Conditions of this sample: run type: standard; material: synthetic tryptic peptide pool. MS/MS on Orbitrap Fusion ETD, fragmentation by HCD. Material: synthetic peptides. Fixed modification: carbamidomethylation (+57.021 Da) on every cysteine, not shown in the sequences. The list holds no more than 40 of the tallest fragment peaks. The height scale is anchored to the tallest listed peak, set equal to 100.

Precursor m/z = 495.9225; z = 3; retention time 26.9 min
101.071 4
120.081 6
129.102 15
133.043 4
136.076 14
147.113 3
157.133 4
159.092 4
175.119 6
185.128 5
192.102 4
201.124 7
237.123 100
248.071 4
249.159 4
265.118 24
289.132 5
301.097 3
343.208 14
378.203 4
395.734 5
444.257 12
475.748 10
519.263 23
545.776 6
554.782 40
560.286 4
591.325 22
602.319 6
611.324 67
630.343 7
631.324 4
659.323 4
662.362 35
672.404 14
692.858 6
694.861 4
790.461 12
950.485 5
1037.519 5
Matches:
  TYLASCKAFTPAR 99%
Modified residues: only the fixed ones; Monoisotopic mass: 1484.7446 Da; Mass error: +0.7 ppm; Share of listed intensity explained: 84%; Bond coverage: 11 of 12; Measured neutral mass: 1484.746 Da
Peak annotations: y1 at 175.119, y3 at 343.208, y4 at 444.257, y5 at 591.325, y6 at 662.362, y7 at 790.461, y7^2 at 395.734, y8 at 950.485, y8^2 at 475.748, y9 at 1037.519, y9^2 at 519.263, y10^2 at 554.782, y11^2 at 611.324, y12^2 at 692.858, b2 at 265.118, b3 at 378.203, y10-H2O^2 at 545.776, y11-H2O^2 at 602.319, a2 at 237.123, int LA-CO at 157.133, int LA at 185.128, int SC at 248.071, int CK at 289.132, imm. F at 120.081, imm. C(cam) at 133.043, imm. Y at 136.076